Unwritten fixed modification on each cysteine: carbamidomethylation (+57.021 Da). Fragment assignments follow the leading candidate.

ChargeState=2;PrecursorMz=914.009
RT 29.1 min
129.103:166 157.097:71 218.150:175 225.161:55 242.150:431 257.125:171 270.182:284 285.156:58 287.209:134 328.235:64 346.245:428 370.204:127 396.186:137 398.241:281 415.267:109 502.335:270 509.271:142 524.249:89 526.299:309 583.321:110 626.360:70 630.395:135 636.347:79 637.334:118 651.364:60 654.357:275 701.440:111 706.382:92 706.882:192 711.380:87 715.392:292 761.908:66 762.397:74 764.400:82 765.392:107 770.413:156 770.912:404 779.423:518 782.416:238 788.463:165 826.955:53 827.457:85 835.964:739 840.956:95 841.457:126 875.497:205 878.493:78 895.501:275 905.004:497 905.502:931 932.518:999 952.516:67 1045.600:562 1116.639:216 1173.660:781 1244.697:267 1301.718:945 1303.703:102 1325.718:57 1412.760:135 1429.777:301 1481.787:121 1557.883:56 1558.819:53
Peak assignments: a(2) 129.103, b(2) 157.097, y(2) 218.150, internal-LQ 242.150, internal-QQ 257.125, b(3) 270.182, internal-QGV 285.156, y(3)-H2O 328.235, y(3) 346.245, b(4) 398.241, y(5) 502.335, b(5)-NH3 509.271, b(5) 526.299, b(6) 583.321, a(7) 626.360, y(6) 630.395, b(7)-H2O 636.347, b(7)-NH3 637.334, y(15)++ 651.364, b(7) 654.357, y(16)-H2O++ 706.382, y(16)-NH3++ 706.882, b(8) 711.380, y(16)++ 715.392, b(9)-H2O 764.400, b(9)-NH3 765.392, y(17)-H2O++ 770.413, y(17)-NH3++ 770.912, y(17)++ 779.423, b(9) 782.416, y(8) 788.463, y(18)-H2O++ 826.955, y(18)-NH3++ 827.457, y(18)++ 835.964, b(19)++ 840.956, b(19)++ 13C 841.457, y(9) 875.497, b(10) 895.501, precursor-H2O++ 905.004, precursor-NH3++ 905.502, y(10) 932.518, b(11) 952.516, y(11) 1045.600, y(12) 1116.639, y(13) 1173.660, y(14) 1244.697, y(15) 1301.718, y(16)-NH3 1412.760, y(16) 1429.777
Peptide candidates: {"GVLQQGAGALGSSAQGVKAK": 0.99}
Chemical formula: C77H135N25O26; Cleavages seen: 16 of 19; Order not shown by the fragments: G1-V2, S13-A14, G16-V17

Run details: The sample: run type: standard. Fragmented using HCD. Material: synthetic peptides.